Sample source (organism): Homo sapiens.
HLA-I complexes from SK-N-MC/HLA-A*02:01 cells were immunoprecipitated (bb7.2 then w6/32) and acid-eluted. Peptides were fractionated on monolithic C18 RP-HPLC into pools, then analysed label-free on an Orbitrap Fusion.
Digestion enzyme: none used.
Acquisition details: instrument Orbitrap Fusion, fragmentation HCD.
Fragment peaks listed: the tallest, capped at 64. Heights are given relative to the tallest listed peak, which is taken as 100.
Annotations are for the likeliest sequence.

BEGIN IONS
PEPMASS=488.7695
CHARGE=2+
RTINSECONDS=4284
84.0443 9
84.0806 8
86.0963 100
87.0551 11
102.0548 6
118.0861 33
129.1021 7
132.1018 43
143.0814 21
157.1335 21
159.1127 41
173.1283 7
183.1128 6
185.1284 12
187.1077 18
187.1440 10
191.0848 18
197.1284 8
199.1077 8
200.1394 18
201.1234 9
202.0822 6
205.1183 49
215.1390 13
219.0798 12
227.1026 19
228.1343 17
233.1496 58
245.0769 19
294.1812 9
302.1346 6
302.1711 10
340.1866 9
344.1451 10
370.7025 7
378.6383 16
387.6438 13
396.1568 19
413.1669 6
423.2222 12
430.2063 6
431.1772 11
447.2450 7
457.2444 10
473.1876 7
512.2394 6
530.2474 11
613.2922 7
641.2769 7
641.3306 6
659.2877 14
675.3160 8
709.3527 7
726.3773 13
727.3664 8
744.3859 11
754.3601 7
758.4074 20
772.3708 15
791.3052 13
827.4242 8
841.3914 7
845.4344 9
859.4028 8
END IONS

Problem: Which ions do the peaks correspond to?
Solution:
ion	m/z
L/I immonium	86.0963
a1	87.0551
y1	132.1018
a2	200.1394
y2-H2O	215.1390
b2	228.1343
y2	233.1496
b5-H2O	512.2394
b6-H2O	613.2922
b7-H2O	726.3773
b7-NH3	727.3664
b7	744.3859
b8-H2O	827.4242
b8	845.4344

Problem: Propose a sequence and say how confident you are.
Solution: NLNSTTITL - near certain
Looks chimeric with: SMPPVYPSV [z=2] - y1 118.0861, y2 205.1183, b2 219.0798, y3 302.1711, b6 675.3160, y7 758.4074, b7 772.3708, b8 859.4028